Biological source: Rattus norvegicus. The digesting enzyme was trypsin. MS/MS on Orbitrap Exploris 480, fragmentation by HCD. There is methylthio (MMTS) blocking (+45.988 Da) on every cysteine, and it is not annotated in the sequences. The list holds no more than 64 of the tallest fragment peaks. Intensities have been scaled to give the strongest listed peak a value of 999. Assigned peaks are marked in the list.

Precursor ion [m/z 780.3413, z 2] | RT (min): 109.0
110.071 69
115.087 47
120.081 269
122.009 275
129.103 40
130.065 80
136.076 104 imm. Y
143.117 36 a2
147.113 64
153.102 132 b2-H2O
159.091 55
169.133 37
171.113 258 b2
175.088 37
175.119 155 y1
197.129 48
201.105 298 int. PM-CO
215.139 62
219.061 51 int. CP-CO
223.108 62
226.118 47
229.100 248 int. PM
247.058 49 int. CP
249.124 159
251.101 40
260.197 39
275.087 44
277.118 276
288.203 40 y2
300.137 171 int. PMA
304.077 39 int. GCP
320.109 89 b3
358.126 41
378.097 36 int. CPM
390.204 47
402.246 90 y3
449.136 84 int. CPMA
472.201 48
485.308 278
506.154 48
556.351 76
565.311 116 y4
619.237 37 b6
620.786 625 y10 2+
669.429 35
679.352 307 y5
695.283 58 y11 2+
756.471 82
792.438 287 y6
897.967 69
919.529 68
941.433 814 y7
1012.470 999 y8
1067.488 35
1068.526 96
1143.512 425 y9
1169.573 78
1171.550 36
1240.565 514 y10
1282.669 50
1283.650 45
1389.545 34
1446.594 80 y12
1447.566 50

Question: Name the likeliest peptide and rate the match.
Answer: LGCPMACLNYNIR
Estimated confidence: 99%

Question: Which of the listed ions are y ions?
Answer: y1, y2, y3, y4, y5, y6, y7, y8, y9, y10, y11 and y12.

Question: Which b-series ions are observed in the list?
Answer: b2, b3 and b6.

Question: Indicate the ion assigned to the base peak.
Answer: Ion y8 is the peak at m/z 1012.470: the last 8 residues (ACLNYNIR), charge 1+.

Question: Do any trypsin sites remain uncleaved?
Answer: No missed cleavages.